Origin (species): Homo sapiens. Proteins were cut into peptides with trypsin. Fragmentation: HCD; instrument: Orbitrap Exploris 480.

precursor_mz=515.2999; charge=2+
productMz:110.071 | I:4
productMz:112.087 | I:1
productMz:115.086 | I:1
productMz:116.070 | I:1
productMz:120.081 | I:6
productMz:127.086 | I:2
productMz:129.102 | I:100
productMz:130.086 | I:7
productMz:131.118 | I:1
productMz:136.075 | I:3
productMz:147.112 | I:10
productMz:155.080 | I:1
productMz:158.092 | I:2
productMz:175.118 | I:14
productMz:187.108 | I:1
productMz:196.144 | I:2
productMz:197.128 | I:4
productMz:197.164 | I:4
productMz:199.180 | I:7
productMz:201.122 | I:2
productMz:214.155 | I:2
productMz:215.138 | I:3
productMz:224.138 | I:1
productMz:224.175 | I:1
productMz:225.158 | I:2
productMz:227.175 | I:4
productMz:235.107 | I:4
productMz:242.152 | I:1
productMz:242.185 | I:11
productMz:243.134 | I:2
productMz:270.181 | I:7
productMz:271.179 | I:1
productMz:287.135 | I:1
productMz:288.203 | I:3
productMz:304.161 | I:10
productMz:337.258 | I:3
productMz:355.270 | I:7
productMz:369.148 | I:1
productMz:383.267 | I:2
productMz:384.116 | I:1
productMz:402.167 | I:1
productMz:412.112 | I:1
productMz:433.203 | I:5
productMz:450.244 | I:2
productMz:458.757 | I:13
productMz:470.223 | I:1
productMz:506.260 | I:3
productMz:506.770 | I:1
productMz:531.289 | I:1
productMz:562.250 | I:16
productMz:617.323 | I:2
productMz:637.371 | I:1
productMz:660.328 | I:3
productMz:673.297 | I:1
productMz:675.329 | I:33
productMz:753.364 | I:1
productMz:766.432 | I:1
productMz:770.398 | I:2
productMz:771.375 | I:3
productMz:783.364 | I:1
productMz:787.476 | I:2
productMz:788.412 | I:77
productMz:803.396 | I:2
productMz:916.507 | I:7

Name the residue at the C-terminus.
Arginine, R.

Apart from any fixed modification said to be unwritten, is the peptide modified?
No, none to report.

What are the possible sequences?
LKLLEEER (prob. 0.99)

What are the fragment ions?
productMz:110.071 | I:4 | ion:unassigned
productMz:112.087 | I:1 | ion:immonium R-NH3
productMz:115.086 | I:1 | ion:unassigned
productMz:116.070 | I:1 | ion:unassigned
productMz:120.081 | I:6 | ion:unassigned
productMz:127.086 | I:2 | ion:unassigned
productMz:129.102 | I:100 | ion:unassigned
productMz:130.086 | I:7 | ion:unassigned
productMz:131.118 | I:1 | ion:unassigned
productMz:136.075 | I:3 | ion:unassigned
productMz:147.112 | I:10 | ion:unassigned
productMz:155.080 | I:1 | ion:unassigned
productMz:158.092 | I:2 | ion:y1-NH3
productMz:175.118 | I:14 | ion:y1
productMz:187.108 | I:1 | ion:unassigned
productMz:196.144 | I:2 | ion:unassigned
productMz:197.128 | I:4 | ion:unassigned
productMz:197.164 | I:4 | ion:unassigned
productMz:199.180 | I:7 | ion:internal LL-CO
productMz:201.122 | I:2 | ion:unassigned
productMz:214.155 | I:2 | ion:unassigned
productMz:215.138 | I:3 | ion:internal LE-CO
productMz:224.138 | I:1 | ion:unassigned
productMz:224.175 | I:1 | ion:b2-H2O
productMz:225.158 | I:2 | ion:b2-NH3
productMz:227.175 | I:4 | ion:internal LL
productMz:235.107 | I:4 | ion:unassigned
productMz:242.152 | I:1 | ion:unassigned
productMz:242.185 | I:11 | ion:b2
productMz:243.134 | I:2 | ion:internal LE
productMz:270.181 | I:7 | ion:unassigned
productMz:271.179 | I:1 | ion:unassigned
productMz:287.135 | I:1 | ion:y2-NH3
productMz:288.203 | I:3 | ion:unassigned
productMz:304.161 | I:10 | ion:y2
productMz:337.258 | I:3 | ion:b3-H2O
productMz:355.270 | I:7 | ion:b3
productMz:369.148 | I:1 | ion:unassigned
productMz:383.267 | I:2 | ion:unassigned
productMz:384.116 | I:1 | ion:unassigned
productMz:402.167 | I:1 | ion:unassigned
productMz:412.112 | I:1 | ion:unassigned
productMz:433.203 | I:5 | ion:y3
productMz:450.244 | I:2 | ion:y7-NH3++
productMz:458.757 | I:13 | ion:y7++
productMz:470.223 | I:1 | ion:unassigned
productMz:506.260 | I:3 | ion:unassigned
productMz:506.770 | I:1 | ion:unassigned
productMz:531.289 | I:1 | ion:unassigned
productMz:562.250 | I:16 | ion:y4
productMz:617.323 | I:2 | ion:unassigned
productMz:637.371 | I:1 | ion:unassigned
productMz:660.328 | I:3 | ion:unassigned
productMz:673.297 | I:1 | ion:unassigned
productMz:675.329 | I:33 | ion:y5
productMz:753.364 | I:1 | ion:unassigned
productMz:766.432 | I:1 | ion:unassigned
productMz:770.398 | I:2 | ion:y6-H2O
productMz:771.375 | I:3 | ion:unassigned
productMz:783.364 | I:1 | ion:unassigned
productMz:787.476 | I:2 | ion:unassigned
productMz:788.412 | I:77 | ion:y6
productMz:803.396 | I:2 | ion:unassigned
productMz:916.507 | I:7 | ion:y7

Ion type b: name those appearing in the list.
b2 and b3.

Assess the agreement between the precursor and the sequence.
By calculation the m/z is 515.3006, which means an error of -1.3 ppm.

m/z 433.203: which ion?
The peak at m/z 433.203 belongs to y3, i.e. the last 3 residues (EER), charge 1+.